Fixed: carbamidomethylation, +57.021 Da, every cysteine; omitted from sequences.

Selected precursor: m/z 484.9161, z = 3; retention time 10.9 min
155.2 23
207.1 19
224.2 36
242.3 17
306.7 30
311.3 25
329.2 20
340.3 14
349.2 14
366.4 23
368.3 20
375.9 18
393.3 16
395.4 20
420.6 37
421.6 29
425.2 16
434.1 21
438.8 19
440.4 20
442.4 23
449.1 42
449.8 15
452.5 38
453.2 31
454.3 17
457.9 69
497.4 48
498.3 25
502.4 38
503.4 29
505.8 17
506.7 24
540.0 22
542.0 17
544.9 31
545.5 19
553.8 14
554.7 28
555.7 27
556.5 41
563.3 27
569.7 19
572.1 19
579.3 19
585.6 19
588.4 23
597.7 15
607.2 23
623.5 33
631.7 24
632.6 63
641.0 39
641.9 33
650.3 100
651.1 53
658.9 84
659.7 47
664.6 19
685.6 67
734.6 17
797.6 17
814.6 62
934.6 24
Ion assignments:
155.2 → y1+
242.3 → y2+
329.2 → y3+
442.4 → y4+
556.5 → y5+
685.6 → y6+
814.6 → y7+
544.9 → y9++
658.9 → y11++
502.4 → b4+
506.7 → b8++
563.3 → b9++
650.3 → b11++
311.3 → y3-H2O+ or b5-H2O++
375.9 → b6-H2O++ or b9+++
ID: K[+8.0142]NNHHEENISSK[+8.0142] [almost certain]
Molecular formula: C46[13C]12H93N17[15N]4O22
Explained intensity: 32%
Backbone bonds with an ion: 10 of 11
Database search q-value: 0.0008
Source protein: Spectrin alpha chain, non-erythrocytic 1 (Sptan1, P16546)
Residues: 1939-1950
Measured neutral mass: 1451.726 Da

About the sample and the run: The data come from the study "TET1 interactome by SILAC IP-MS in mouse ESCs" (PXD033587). Sampled organism(s): Mus musculus. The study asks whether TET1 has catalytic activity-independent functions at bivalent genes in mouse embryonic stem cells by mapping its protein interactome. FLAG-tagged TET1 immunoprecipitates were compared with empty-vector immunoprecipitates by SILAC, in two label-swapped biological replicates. Conditions of this sample: material: embryonic stem cells; silac mix: empty vector IP (light) vs Tet1 FLAG IP (heavy). Digest: trypsin. Spectra from LTQ Orbitrap Velos, fragmentation method CID. Fragment masses are of low resolution, good to about 0.5 m/z.